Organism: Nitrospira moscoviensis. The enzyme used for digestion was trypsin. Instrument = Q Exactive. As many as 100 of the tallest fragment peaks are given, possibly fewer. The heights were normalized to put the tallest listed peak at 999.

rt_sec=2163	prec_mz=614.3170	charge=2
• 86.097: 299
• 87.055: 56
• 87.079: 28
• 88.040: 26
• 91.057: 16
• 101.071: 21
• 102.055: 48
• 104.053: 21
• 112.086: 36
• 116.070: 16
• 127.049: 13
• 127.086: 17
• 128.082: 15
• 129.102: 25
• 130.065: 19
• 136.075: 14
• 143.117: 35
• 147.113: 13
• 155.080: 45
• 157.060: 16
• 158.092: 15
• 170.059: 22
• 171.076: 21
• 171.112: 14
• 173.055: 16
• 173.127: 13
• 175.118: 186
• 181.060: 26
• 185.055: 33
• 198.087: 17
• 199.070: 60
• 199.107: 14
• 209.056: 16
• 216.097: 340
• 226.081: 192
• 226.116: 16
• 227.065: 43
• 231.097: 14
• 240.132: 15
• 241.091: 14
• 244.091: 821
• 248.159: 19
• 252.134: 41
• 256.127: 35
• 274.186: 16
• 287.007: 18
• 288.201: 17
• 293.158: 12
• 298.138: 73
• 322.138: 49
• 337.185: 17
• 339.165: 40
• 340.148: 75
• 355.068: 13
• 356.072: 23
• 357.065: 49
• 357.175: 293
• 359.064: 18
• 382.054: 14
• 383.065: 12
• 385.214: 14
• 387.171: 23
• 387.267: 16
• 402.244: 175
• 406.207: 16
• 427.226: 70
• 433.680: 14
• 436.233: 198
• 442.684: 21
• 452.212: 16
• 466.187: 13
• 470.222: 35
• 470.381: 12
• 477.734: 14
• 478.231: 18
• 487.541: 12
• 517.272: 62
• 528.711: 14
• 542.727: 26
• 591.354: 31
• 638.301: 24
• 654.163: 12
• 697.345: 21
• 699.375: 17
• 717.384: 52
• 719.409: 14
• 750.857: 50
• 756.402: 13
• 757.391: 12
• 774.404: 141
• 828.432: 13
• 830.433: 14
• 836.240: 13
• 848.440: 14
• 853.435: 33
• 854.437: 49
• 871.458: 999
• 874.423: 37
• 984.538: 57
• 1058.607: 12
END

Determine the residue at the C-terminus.
R, that is, arginine.

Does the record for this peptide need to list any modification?
No reportable modification.

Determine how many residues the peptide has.
The peptide is 11 residues long.

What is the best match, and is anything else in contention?
1) NELPGTVDQVR (99%)

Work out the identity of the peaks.
mz,ion
175.118,y1
274.186,y2
402.244,y3
517.272,y4
717.384,y6
774.404,y7
871.458,y8
436.233,y8++
984.538,y9
244.091,b2
357.175,b3
158.092,y1-NH3
385.214,y3-NH3
699.375,y6-H2O
756.402,y7-H2O
854.437,y8-NH3
427.226,y8-H2O++
226.081,b2-H2O
227.065,b2-NH3
339.165,b3-H2O
340.148,b3-NH3
87.055,a1
216.097,a2
127.086,PG-CO internal
155.080,PG internal
256.127,PGT internal
470.222,PGTVD internal
86.097,L/I immonium
88.040,D immonium
101.071,Q immonium
102.055,E immonium
112.086,R-NH3 immonium